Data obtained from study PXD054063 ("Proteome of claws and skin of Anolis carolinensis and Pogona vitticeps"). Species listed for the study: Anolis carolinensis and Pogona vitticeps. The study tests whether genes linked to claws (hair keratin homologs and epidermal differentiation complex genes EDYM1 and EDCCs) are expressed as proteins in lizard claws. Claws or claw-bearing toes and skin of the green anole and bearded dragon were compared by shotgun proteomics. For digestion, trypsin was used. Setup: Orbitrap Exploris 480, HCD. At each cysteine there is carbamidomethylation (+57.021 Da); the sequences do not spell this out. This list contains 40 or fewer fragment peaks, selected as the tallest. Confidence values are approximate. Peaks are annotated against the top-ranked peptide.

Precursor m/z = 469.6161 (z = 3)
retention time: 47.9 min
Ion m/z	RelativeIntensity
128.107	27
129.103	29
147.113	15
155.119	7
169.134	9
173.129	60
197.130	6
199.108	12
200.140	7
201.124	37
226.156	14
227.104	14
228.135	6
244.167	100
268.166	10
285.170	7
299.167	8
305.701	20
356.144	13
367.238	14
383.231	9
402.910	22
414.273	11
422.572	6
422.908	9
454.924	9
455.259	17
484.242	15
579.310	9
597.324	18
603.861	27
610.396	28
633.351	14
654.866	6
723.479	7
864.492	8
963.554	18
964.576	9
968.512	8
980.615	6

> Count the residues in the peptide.
It contains 13 residues.

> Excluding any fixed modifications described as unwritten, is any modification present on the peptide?
Nope.

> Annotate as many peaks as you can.
y1 147.113
y2 244.167
y4 414.273
y6 610.396
y6++ 305.701
y7 723.479
y9 980.615
y11++ 603.861
y11+++ 402.910
b2 201.124
y1-H2O 129.103
y2-H2O 226.156
a2 173.129
PV-CO internal 169.134
PV internal 197.130
TP internal 199.108
PE internal 227.104
PVA internal 268.166
PEE internal 356.144
PVAV internal 367.238
PEEK internal 484.242
PEEKL internal 597.324

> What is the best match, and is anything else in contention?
{"VTPEEKLPVAVPK": "confident, 99%"}